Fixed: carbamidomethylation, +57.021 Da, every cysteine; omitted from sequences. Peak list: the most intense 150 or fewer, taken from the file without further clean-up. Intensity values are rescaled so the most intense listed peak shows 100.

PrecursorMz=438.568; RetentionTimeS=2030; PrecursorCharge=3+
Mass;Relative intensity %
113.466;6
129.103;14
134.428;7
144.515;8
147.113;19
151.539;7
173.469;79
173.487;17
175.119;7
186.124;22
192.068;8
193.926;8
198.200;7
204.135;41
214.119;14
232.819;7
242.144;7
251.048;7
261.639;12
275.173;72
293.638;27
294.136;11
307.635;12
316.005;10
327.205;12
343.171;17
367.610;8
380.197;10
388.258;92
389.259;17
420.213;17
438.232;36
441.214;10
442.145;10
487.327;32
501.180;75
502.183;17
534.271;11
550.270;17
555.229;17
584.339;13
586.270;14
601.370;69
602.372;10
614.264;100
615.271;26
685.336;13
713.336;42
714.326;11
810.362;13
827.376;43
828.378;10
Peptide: SM(+15.99)HELVNVLAGK
Chance of being right: 99%
Competing matches: none close
Elemental formula: C56H96N16O18S
Share of listed intensity explained: 66%
Backbone bonds with an ion: 8 of 11
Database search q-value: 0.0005
Taxon: Schizosaccharomyces japonicus
Neutral mass: 1312.682 Da
Ions assigned: y1-H2O = 129.103 | y1 = 147.113 | y2-H2O = 186.124 | y2 = 204.135 | internal VN = 214.119 | y3 = 275.173 | b5++ = 307.635 | internal LVN = 327.205 | internal HEL = 380.197 | y4 = 388.258 | y4 M+1 = 389.259 | y5 = 487.327 | b4 = 501.180 | b4 M+1 = 502.183 | y6-NH3 = 584.339 | a5 = 586.270 | y6 = 601.370 | y6 M+1 = 602.372 | b5 = 614.264 | b5 M+1 = 615.271 | a6 = 685.336 | b6 = 713.336 | b7 = 827.376 | b7 M+1 = 828.378

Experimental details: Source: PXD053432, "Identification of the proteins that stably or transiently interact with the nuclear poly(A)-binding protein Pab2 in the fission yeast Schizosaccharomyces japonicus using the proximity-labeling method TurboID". The biological material was derived from Schizosaccharomyces japonicus. Sample details: material: vegetative cells; genotype: parental strain (untagged); treatment: no bait (parental control); extract: streptavidin enrichment of biotinylated proteins. Digestion protease: trypsin. Recorded with HCD fragmentation (instrument: Orbitrap Fusion).